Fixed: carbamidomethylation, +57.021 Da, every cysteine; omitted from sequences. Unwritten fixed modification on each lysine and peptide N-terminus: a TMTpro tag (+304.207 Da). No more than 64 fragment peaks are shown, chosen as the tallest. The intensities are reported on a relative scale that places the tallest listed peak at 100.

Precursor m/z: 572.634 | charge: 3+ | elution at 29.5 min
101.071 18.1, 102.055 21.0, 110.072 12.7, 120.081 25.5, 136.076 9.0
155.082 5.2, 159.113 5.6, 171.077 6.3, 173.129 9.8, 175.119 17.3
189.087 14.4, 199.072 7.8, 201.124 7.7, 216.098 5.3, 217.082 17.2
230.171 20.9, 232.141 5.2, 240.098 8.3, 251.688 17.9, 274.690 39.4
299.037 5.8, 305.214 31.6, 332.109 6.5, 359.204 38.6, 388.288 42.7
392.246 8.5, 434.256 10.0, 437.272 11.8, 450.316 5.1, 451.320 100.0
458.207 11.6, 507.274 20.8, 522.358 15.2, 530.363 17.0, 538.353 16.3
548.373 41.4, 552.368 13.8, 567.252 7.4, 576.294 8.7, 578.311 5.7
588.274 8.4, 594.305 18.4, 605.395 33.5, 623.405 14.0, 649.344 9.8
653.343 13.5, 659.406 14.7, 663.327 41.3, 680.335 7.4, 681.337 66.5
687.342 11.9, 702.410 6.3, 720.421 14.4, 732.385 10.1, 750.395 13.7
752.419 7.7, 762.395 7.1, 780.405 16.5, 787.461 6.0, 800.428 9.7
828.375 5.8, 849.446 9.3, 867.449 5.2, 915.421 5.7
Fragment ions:
451.320	y1
548.373	y2
274.690	y2++
605.395	y3
720.421	y4
392.246	b1
507.274	b2
594.305	b3
681.337	b4
780.405	b5
530.363	y2-H2O
702.410	y4-H2O
576.294	b3-H2O
663.327	b4-H2O
762.395	b5-H2O
653.343	a4
155.082	int GP
189.087	int SE-CO
199.072	int SE-H2O
217.082	int SE
332.109	int SED
102.055	imm E
305.214	tag ion
Proposed peptide: SDSSVSEDGPK
Chance of being right: 99%
PTMs: only the fixed ones
Calculated mass: 1714.8871 Da
Share of listed intensity explained: 53%
Bonds covered: 9 of 10
Observed mass: 1714.880 Da

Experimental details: Biological source: Arabidopsis thaliana. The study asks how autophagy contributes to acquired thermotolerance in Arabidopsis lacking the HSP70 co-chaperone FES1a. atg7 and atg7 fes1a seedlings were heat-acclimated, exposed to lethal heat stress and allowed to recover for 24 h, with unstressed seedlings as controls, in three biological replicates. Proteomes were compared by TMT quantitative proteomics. Conditions of this sample: material: seedlings; medium: MS solid medium. Protein digestion was performed with trypsin. Note that the data were acquired on Q Exactive HF with HCD fragmentation.